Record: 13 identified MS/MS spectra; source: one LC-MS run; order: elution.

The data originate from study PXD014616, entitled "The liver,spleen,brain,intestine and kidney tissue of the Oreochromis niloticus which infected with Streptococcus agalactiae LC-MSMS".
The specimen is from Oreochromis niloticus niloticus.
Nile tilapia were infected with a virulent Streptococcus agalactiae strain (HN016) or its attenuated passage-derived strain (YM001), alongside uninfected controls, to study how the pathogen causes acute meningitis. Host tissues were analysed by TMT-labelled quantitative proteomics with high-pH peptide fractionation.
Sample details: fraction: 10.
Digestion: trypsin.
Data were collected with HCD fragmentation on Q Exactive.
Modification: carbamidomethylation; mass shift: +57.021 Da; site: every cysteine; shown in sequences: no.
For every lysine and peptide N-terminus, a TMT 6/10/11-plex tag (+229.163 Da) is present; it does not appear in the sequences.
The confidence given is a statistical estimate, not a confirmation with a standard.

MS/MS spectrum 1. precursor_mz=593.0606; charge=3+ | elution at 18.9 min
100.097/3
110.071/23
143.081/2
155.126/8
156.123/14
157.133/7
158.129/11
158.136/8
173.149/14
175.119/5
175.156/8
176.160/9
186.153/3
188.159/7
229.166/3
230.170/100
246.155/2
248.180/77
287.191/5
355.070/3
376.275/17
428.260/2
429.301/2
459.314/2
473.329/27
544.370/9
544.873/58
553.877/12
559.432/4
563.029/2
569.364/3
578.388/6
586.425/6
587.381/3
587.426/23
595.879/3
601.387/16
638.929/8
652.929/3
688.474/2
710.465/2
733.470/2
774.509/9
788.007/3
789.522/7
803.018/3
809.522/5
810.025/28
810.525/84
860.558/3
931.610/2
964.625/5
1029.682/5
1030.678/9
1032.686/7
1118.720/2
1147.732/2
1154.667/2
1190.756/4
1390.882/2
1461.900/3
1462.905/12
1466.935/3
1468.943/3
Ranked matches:
1. KTTASKPK [90%]
Theoretical neutral mass: 1776.1644 Da
Matched intensity: 27%
Bonds covered: 6 of 7
Order taken from the database: S5-K6
Peak identities: 230.17 [intact tag], 376.28 [y1], 459.31 [y4(2+)], 473.33 [y2], 559.43 [a1], 587.38 [precursor-17(3+)], 587.43 [b1], 595.88 [y7(2+)], 652.93 [b6(2+)], 688.47 [b2], 789.52 [b3], 860.56 [b4], 1190.76 [y7]

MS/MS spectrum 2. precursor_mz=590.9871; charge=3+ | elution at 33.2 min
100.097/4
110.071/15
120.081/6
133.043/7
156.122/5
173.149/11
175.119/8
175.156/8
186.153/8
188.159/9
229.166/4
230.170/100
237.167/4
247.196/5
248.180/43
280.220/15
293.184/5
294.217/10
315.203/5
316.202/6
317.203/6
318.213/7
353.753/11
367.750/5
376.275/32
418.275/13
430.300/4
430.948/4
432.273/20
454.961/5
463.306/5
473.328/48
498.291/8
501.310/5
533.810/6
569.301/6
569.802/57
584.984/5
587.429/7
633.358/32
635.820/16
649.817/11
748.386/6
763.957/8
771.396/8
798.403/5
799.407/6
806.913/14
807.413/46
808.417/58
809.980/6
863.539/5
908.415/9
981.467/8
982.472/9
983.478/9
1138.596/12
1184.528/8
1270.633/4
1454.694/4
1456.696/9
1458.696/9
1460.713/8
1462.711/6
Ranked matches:
1. KFECDCPK [99%]
Theoretical neutral mass: 1769.9413 Da
Matched intensity: 45%
Bonds covered: 7 of 7
Species: Oreochromis niloticus
Order taken from the database: none
Peak identities: 120.08 [imm F], 133.04 [imm C(cam)], 230.17 [intact tag], 237.17 [y2(2+)], 294.22 [b1(2+)], 367.75 [b2(2+)], 376.28 [y1], 432.27 [b3(2+)], 473.33 [y2], 569.80 [b5(2+)], 584.98 [precursor-18(3+)], 587.43 [b1], 633.36 [y3], 649.82 [b6(2+)], 748.39 [y4], 863.54 [b3], 908.42 [y5], 1138.60 [b5], 1184.53 [y7]

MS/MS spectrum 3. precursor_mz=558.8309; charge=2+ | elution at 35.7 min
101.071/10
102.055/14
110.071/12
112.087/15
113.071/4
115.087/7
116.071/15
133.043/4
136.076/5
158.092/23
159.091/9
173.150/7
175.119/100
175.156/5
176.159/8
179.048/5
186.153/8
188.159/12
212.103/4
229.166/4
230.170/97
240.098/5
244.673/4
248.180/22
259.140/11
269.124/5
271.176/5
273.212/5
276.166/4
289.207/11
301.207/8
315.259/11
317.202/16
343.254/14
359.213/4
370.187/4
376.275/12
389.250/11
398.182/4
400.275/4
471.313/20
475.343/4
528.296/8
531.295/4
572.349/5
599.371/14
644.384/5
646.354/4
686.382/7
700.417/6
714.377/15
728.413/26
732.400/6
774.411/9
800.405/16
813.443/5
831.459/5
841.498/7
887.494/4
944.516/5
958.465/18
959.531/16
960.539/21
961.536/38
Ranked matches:
1. LQQELTR [95%]
Theoretical neutral mass: 1115.6502 Da
Matched intensity: 50%
Bonds covered: 6 of 6
Order taken from the database: none
Peak identities: 101.07 [imm Q], 102.06 [imm E], 112.09 [imm R-17], 158.09 [y1-17], 175.12 [y1], 230.17 [intact tag], 259.14 [y2-17], 276.17 [y2], 315.26 [a1], 343.25 [b1], 389.25 [y3], 471.31 [b2], 599.37 [b3], 646.35 [y5], 700.42 [a4], 728.41 [b4], 774.41 [y6], 841.50 [b5]

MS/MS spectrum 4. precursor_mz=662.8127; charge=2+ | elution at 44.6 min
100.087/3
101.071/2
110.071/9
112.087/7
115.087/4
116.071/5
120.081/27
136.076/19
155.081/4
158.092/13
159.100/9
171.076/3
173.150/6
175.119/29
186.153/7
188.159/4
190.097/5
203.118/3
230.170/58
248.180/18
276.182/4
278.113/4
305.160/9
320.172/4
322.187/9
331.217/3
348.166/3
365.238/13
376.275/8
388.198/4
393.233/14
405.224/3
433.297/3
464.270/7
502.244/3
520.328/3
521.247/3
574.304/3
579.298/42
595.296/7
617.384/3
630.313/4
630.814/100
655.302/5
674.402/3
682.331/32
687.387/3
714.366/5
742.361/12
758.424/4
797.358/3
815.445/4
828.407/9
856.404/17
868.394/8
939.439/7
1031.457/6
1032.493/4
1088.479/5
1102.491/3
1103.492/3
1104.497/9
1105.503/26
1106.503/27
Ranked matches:
1. YADYNM[Oxidation]FR [99%]
Theoretical neutral mass: 1323.6121 Da
Matched intensity: 65%
Bonds covered: 7 of 7
Species: Oreochromis niloticus
Order taken from the database: none
Peak identities: 112.09 [imm R-17], 120.08 [imm F], 136.08 [imm Y], 158.09 [y1-17], 175.12 [y1], 230.17 [intact tag], 305.16 [y2-17], 322.19 [y2], 365.24 [a1], 393.23 [b1], 405.22 [y3-64], 464.27 [b2], 579.30 [b3], 630.81 [precursor-64(2+)], 682.33 [y5-64], 714.37 [a4], 742.36 [b4], 797.36 [y6-64], 828.41 [a5], 856.40 [b5], 868.39 [y7-64], 939.44 [b6-64]

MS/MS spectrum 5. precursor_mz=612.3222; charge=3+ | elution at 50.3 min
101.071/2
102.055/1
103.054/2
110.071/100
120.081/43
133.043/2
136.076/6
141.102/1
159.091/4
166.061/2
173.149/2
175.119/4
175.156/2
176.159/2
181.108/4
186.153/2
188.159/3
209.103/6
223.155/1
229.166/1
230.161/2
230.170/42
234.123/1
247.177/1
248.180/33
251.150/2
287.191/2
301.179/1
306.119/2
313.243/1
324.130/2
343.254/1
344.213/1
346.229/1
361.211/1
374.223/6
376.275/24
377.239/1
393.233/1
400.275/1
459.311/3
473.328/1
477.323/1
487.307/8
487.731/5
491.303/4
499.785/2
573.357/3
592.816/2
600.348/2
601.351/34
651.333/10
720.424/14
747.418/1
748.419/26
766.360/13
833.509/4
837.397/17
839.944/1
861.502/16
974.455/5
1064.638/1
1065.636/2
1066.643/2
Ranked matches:
1. GSINFLHADCDK [99%]
Theoretical neutral mass: 1833.9449 Da
Matched intensity: 81%
Bonds covered: 11 of 11
Species: Oreochromis niloticus
Order taken from the database: none
Peak identities: 110.07 [imm H], 120.08 [imm F], 133.04 [imm C(cam)], 181.11 [HA-28 internal], 209.10 [HA internal], 223.16 [LH-28 internal], 230.17 [intact tag], 251.15 [LH internal], 287.19 [b1], 324.13 [HAD internal], 346.23 [a2], 374.22 [b2], 376.28 [y1], 459.31 [a3], 487.31 [b3], 487.73 [y6(2+)], 491.30 [y2], 499.79 [b7(2+)], 573.36 [a4], 592.82 [b9(2+)], 601.35 [b4], 651.33 [y3], 720.42 [a5], 748.42 [b5], 766.36 [y4], 833.51 [a6], 837.40 [y5], 861.50 [b6], 974.46 [y6]

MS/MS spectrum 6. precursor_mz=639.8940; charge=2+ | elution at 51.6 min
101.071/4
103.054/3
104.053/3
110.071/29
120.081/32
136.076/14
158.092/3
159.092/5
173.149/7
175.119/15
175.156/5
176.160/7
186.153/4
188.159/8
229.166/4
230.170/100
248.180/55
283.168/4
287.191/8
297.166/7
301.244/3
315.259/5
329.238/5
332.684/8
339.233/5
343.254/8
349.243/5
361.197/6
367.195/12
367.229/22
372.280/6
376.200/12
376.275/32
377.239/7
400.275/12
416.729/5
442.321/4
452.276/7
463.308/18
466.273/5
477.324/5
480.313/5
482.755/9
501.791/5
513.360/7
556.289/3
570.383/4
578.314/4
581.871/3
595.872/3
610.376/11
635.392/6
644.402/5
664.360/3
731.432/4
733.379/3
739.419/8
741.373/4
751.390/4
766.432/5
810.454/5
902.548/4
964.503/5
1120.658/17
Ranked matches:
1. GLLMSATK [90%]
Theoretical neutral mass: 1277.7783 Da
Matched intensity: 30%
Bonds covered: 7 of 7
Species: Oreochromis niloticus
Order taken from the database: none
Peak identities: 104.05 [imm M], 230.17 [intact tag], 287.19 [b1], 372.28 [a2], 376.28 [y1], 400.28 [b2], 477.32 [y2], 513.36 [b3], 635.39 [y4], 644.40 [b4], 731.43 [b5], 766.43 [y5]

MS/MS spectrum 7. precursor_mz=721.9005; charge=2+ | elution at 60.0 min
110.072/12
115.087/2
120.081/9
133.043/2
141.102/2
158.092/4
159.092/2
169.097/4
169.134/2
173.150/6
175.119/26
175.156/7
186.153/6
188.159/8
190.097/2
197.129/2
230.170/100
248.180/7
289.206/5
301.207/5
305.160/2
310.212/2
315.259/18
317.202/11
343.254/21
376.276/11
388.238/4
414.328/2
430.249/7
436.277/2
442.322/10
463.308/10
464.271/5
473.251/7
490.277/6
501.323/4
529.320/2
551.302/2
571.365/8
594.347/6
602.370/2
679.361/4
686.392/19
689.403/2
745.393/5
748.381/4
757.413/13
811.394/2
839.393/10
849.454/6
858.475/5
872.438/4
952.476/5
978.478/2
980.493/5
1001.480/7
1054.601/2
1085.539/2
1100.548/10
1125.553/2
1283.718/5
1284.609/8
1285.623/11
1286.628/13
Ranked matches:
1. LVEDYMSK [99%]
Theoretical neutral mass: 1441.7892 Da
Matched intensity: 50%
Bonds covered: 7 of 7
Species: Oreochromis niloticus
Order taken from the database: none
Peak identities: 230.17 [intact tag], 315.26 [a1], 343.25 [b1], 376.28 [y1], 414.33 [a2], 442.32 [b2], 463.31 [y2], 571.37 [b3], 594.35 [y3], 686.39 [b4], 757.41 [y4], 849.45 [b5], 872.44 [y5], 980.49 [b6], 1001.48 [y6], 1100.55 [y7]

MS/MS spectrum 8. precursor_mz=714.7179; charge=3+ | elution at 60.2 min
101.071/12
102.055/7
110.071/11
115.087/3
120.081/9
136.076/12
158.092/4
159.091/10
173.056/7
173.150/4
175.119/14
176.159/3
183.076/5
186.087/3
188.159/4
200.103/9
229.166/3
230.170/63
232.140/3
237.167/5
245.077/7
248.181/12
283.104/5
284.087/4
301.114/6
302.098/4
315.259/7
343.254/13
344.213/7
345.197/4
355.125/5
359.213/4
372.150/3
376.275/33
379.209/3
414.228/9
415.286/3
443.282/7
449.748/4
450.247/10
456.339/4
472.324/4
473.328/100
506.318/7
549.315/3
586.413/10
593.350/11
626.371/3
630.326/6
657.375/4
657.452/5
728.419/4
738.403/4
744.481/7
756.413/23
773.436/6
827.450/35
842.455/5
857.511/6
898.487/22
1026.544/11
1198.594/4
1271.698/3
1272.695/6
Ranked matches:
1. LYSYAAQGDEASALPK [99%]
Theoretical neutral mass: 2141.1410 Da
Matched intensity: 70%
Bonds covered: 13 of 15
Species: Oreochromis niloticus
Order taken from the database: G8-D9, E10-A11
Peak identities: 101.07 [imm Q], 102.06 [imm E], 136.08 [imm Y], 158.09 [QG-28 internal], 173.06 [GD internal], 186.09 [QG internal], 200.10 [AQ internal], 230.17 [intact tag], 237.17 [y2(2+)], 245.08 [DE internal], 284.09 [GDE-18 internal], 301.11 [QGD internal], 302.10 [GDE internal], 315.26 [a1], 343.25 [b1], 372.15 [AQGD internal], 376.28 [y1], 473.33 [y2], 506.32 [b2], 586.41 [y3], 593.35 [b3], 657.45 [y4], 728.42 [a4], 738.40 [b4-18], 744.48 [y5], 756.41 [b4], 827.45 [b5], 898.49 [b6], 1026.54 [b7], 1198.59 [b9]

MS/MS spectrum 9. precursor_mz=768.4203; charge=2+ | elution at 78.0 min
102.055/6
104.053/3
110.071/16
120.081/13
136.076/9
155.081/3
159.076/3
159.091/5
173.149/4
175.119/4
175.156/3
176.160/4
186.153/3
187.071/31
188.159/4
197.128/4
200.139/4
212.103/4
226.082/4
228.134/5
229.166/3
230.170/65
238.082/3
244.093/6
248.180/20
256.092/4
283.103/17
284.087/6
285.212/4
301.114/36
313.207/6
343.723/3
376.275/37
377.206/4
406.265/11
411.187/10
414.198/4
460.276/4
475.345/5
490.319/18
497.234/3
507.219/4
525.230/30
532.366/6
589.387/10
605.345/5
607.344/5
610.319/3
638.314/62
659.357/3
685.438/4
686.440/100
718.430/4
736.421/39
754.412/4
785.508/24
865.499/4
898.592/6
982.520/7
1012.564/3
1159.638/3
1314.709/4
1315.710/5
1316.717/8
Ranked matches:
1. M[Oxidation]FFFLDNK [90%]
Theoretical neutral mass: 1534.8260 Da
Matched intensity: 29%
Bonds covered: 7 of 7
Species: Oreochromis niloticus
Order taken from the database: none
Peak identities: 104.05 [imm M], 120.08 [imm F], 230.17 [intact tag], 376.28 [y1], 377.21 [b1], 460.28 [b2-64], 490.32 [y2], 605.35 [y3], 607.34 [b3-64], 718.43 [y4], 736.42 [precursor-64(2+)], 754.41 [b4-64], 865.50 [y5], 982.52 [b6-64], 1012.56 [y6], 1159.64 [y7]

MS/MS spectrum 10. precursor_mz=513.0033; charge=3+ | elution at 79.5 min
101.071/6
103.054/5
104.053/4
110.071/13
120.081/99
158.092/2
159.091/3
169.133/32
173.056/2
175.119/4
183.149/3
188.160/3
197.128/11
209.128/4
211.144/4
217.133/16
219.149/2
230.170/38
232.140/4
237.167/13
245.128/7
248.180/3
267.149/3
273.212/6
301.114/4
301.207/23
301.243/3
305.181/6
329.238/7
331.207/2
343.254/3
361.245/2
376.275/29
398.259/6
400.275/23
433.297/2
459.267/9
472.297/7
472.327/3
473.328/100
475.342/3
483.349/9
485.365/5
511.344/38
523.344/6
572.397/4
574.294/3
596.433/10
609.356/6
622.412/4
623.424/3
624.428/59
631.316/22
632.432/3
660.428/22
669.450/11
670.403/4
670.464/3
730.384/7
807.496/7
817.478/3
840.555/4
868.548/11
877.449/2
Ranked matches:
1. APLLPFPVPK [99%]
Theoretical neutral mass: 1535.9845 Da
Matched intensity: 70%
Bonds covered: 8 of 9
Species: Oreochromis niloticus
Order taken from the database: P5-F6
Peak identities: 120.08 [imm F], 169.13 [PV-28 internal], 183.15 [PL-28 internal], 197.13 [PV internal], 211.14 [PL internal], 217.13 [PF-28 internal], 230.17 [intact tag], 237.17 [y2(2+)], 245.13 [PF internal], 273.21 [a1], 301.21 [b1], 376.28 [y1], 398.26 [b2], 473.33 [y2], 483.35 [a3], 511.34 [b3], 572.40 [y3], 596.43 [a4], 624.43 [b4], 669.45 [y4], 840.56 [a6], 868.55 [b6]

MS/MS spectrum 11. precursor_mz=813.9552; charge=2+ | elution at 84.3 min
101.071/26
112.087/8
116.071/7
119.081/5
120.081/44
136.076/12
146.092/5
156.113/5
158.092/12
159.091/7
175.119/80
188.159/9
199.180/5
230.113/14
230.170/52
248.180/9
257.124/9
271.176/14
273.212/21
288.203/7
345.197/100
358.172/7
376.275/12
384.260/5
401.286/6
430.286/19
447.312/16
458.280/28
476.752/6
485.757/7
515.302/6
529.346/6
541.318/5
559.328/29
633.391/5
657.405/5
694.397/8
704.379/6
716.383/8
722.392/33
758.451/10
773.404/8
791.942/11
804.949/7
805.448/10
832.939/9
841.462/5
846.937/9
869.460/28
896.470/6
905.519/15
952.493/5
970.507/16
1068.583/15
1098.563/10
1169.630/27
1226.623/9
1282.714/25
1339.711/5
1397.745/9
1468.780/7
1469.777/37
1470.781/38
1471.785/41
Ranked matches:
1. DITYFTQQLLR [99%]
Theoretical neutral mass: 1625.8980 Da
Matched intensity: 70%
Bonds covered: 10 of 10
Species: Oreochromis niloticus
Order taken from the database: none
Peak identities: 101.07 [imm Q], 112.09 [imm R-17], 120.08 [imm F], 136.08 [imm Y], 158.09 [y1-17], 175.12 [y1], 230.11 [TQ internal], 230.17 [intact tag], 257.12 [QQ internal], 271.18 [y2-17], 288.20 [y2], 345.20 [b1], 358.17 [TQQ internal], 384.26 [y3-17], 401.29 [y3], 430.29 [a2], 458.28 [b2], 529.35 [y4], 541.32 [b3-18], 559.33 [b3], 657.41 [y5], 694.40 [a4], 704.38 [b4-18], 722.39 [b4], 758.45 [y6], 804.95 [precursor-18(2+)], 805.45 [precursor-17(2+)], 841.46 [a5], 869.46 [b5], 905.52 [y7], 952.49 [b6-18], 970.51 [b6], 1068.58 [y8], 1098.56 [b7], 1169.63 [y9], 1226.62 [b8], 1282.71 [y10], 1339.71 [b9]

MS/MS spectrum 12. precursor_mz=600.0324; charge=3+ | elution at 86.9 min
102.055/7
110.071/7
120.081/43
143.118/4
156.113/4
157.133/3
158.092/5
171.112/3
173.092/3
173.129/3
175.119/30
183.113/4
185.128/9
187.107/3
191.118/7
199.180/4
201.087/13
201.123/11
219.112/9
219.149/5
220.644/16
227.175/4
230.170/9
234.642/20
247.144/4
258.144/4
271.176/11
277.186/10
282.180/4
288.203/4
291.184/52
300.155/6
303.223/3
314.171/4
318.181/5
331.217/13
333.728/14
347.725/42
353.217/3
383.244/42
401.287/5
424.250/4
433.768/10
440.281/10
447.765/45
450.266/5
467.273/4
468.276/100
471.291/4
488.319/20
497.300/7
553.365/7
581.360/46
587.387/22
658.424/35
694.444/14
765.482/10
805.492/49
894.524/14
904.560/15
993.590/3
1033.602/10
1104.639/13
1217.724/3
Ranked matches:
1. THLLAEVFAVSLLR [99%]
Theoretical neutral mass: 1797.0715 Da
Matched intensity: 93%
Bonds covered: 13 of 13
Order taken from the database: none
Peak identities: 102.06 [imm E], 110.07 [imm H], 120.08 [imm F], 143.12 [AV-28 internal], 157.13 [LA-28 internal], 158.09 [y1-17], 171.11 [AV internal], 173.09 [AE-28 internal], 173.13 [SL-28 internal], 175.12 [y1], 183.11 [SL-18 internal], 185.13 [LA internal], 187.11 [VS internal], 191.12 [FA-28 internal], 199.18 [LL-28 internal], 201.09 [AE internal], 201.12 [SL internal], 219.11 [FA internal], 219.15 [VF-28 internal], 227.18 [LL internal], 230.17 [intact tag], 234.64 [b2(2+)], 247.14 [VF internal], 258.14 [AVS internal], 271.18 [y2-17], 282.18 [b3-18(2+)], 288.20 [y2], 291.18 [b3(2+)], 300.16 [AEV internal], 303.22 [a1], 314.17 [LAE internal], 318.18 [VFA internal], 331.22 [b1], 347.73 [b4(2+)], 383.24 [b5(2+)], 401.29 [y3], 440.28 [a2], 447.77 [b6(2+)], 450.27 [b2-18], 468.28 [b2], 471.29 [y4-17], 488.32 [y4], 497.30 [b7(2+)], 553.37 [a3], 581.36 [b3], 587.39 [y5], 658.42 [y6], 694.44 [b4], 765.48 [b5], 805.49 [y7], 894.52 [b6], 904.56 [y8], 993.59 [b7], 1033.60 [y9], 1104.64 [y10], 1217.72 [y11]

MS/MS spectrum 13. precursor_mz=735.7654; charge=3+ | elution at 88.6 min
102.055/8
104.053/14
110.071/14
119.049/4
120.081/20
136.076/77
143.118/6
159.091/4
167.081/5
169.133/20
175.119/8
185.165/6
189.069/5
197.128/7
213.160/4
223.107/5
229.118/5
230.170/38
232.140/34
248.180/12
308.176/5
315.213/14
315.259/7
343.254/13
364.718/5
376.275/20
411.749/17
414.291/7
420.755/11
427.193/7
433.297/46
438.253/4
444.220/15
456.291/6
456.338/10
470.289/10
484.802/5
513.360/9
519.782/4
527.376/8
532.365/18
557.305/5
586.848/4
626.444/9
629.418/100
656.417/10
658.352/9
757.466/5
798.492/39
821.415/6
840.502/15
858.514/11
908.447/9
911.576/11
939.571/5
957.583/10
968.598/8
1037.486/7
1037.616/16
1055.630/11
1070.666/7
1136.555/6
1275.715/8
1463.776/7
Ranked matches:
1. ILGLGDLGSYGMGIPVGK [99%]
Theoretical neutral mass: 2204.2645 Da
Matched intensity: 60%
Bonds covered: 14 of 17
Species: Oreochromis niloticus
Order taken from the database: G5-D6, Y10-G11, M12-G13
Peak identities: 104.05 [imm M], 136.08 [imm Y], 169.13 [PV-28 internal], 189.07 [GM internal], 197.13 [PV internal], 229.12 [DL internal], 230.17 [intact tag], 315.21 [y4(2+)], 315.26 [a1], 343.25 [b1], 376.28 [y1], 433.30 [y2], 456.34 [b2], 513.36 [b3], 532.37 [y3], 626.44 [b4], 629.42 [y4], 798.49 [b6], 911.58 [b7], 968.60 [b8], 1037.62 [b9-18], 1055.63 [b9], 1275.72 [b11], 1463.78 [b13]
Likely co-fragmented peptide: LALETTVLVESYTLPDGR, 3+, precursor 736.08. Ions: 175.12 [y1], 232.14 [y2], 414.29 [b2], 444.22 [y4], 527.38 [b3], 557.31 [y5], 656.42 [b4], 658.35 [y6], 757.47 [b5], 821.42 [y7], 858.51 [b6], 908.45 [y8], 957.58 [b7], 1037.49 [y9], 1070.67 [b8], 1136.56 [y10]